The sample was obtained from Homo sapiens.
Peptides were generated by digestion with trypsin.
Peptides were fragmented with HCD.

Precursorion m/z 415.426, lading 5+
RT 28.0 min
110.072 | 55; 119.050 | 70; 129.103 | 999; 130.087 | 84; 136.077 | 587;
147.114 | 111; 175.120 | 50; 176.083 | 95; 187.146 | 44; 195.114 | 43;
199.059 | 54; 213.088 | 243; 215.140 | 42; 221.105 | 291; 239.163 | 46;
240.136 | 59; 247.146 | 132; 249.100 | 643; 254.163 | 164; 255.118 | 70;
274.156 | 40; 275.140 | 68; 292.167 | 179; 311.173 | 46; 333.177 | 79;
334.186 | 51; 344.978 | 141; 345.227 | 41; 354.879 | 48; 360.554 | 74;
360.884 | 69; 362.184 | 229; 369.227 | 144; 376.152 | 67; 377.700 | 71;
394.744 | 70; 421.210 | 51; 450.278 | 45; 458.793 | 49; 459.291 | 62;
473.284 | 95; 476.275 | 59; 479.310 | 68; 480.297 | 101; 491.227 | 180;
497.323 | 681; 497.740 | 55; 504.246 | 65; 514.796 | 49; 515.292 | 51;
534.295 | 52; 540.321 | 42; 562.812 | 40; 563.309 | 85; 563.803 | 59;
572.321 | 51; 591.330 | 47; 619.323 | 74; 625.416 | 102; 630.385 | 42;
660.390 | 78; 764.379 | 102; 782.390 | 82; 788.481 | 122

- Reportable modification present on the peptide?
  Yes, the peptide carries cyclisation to pyroglutamate on the N-terminus.

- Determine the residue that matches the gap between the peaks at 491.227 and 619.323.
  That is a gap of 128.096, so it matches lysine (K) (residue mass 128.095).

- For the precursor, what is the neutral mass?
  First m/z − 1.00728, then × 5: 2072.094 Da.

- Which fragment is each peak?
  129.10  y1-H2O
497.32  y4
249.10  b2
136.08  imm Y
221.11  a2
213.09  int. PD
362.18  b3
491.23  b4
292.17  int. KY
254.16  int. PR
788.48  y6
147.11  y1
764.38  b6-H2O
625.42  y5
480.30  y4-NH3
130.09  y1-NH3
782.39  b6
619.32  b5
360.55  y8(3+)
394.74  y6(2+)
479.31  y4-H2O
376.15  int. YPD
504.25  int. KYPD
110.07  imm H
497.74  b8(2+)
534.30  int. LEKY
334.19  a3
421.21  int. EKY
458.79  y7(2+)
591.33  a5
450.28  y7-NH3(2+)
540.32  y8(2+)

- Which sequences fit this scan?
  * [-17.0265]-QHLEKYPDYKYKPRPK | very high

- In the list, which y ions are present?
  y1, y4, y5, y6, y7 and y8.